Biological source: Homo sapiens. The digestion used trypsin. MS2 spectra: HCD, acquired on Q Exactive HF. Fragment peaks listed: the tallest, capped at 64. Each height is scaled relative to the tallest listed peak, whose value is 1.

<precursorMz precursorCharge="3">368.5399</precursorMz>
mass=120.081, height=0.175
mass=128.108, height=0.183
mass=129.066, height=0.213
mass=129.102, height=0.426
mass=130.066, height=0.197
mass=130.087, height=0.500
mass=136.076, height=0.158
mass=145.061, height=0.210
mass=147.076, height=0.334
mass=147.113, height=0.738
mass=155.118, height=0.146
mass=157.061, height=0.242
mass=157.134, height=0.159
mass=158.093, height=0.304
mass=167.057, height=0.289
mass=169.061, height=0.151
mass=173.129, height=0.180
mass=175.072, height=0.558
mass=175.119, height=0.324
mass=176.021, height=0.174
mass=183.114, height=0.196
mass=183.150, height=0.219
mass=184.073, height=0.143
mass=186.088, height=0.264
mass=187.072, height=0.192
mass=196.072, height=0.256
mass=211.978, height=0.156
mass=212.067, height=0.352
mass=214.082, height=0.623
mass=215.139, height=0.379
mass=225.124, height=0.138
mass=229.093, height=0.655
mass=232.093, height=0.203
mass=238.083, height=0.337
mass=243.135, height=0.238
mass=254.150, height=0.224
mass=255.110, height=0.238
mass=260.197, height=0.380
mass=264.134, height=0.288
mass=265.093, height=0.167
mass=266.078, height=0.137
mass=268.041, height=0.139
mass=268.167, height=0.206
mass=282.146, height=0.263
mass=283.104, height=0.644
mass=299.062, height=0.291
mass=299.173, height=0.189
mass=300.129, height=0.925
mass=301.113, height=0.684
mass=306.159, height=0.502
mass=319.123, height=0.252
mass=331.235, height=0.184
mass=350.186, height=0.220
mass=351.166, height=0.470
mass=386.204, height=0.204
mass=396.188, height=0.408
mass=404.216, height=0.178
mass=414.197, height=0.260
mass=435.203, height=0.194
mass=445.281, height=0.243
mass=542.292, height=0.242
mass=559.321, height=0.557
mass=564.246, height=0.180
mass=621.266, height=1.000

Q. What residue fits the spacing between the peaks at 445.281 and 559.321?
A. It works out to 114.040, which fits asparagine (N) (residue mass 114.043).

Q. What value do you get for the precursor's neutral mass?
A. Multiplying (m/z − 1.00728) by 3 gives a neutral mass of 1102.598 Da.

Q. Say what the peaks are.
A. 147.113 y1 | 260.197 y2 | 331.235 y3 | 445.281 y4 | 559.321 y5 | 175.072 b2 | 232.093 b3 | 319.123 b4 | 129.102 y1-18 | 130.087 y1-17 | 542.292 y5-17 | 157.061 b2-18 | 214.082 b3-18 | 301.113 b4-18 | 414.197 b5-18 | 147.076 a2 | 299.173 internal-NAI | 300.129 internal-NNA

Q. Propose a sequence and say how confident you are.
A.
#1 SSGSLLNNAIK 99%

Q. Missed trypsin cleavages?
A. No site was missed.

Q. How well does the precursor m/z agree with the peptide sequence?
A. The calculated m/z is 368.5400, so the error is -0.3 ppm.